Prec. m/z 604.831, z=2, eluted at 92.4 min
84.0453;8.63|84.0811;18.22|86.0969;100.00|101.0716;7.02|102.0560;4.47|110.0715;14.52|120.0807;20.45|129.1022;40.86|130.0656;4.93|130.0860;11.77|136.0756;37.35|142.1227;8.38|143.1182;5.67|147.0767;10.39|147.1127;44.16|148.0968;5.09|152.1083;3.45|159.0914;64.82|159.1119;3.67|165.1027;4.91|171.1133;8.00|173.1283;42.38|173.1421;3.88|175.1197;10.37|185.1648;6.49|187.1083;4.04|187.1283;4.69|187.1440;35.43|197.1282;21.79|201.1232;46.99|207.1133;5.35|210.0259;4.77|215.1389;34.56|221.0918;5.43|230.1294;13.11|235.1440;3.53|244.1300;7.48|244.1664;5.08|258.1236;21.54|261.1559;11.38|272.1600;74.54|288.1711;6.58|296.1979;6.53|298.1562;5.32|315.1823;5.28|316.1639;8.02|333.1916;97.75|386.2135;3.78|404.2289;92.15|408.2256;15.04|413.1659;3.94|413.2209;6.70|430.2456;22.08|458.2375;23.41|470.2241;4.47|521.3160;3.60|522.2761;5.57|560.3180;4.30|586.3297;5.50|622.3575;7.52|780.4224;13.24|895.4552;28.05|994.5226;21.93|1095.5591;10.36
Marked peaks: 84.0811 -> imm K-NH3 | 86.0969 -> imm L/I | 120.0807 -> imm F | 129.1022 -> y1-H2O | 130.0860 -> y1-NH3 | 147.1127 -> y1 | 187.1440 -> a2 | 197.1282 -> b2-H2O | 215.1389 -> b2 | 244.1300 -> y2-NH3 | 261.1559 -> y2 | 296.1979 -> b3-H2O | 408.2256 -> y3 | 521.3160 -> y4 | 622.3575 -> y5 | 780.4224 -> y7 | 895.4552 -> y8 | 994.5226 -> y9 | 1095.5591 -> y10
Matches: {"ITVDSATLFNK": "very high"}
Elemental formula: C54H89N13O18
Monoisotopic mass: 1207.6449 Da
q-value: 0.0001
Neutral mass: 1207.647 Da

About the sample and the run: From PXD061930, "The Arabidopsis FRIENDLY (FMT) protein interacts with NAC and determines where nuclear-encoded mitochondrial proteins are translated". Origin (species): Arabidopsis thaliana. The protease here was trypsin. The instrument was Q Exactive Plus.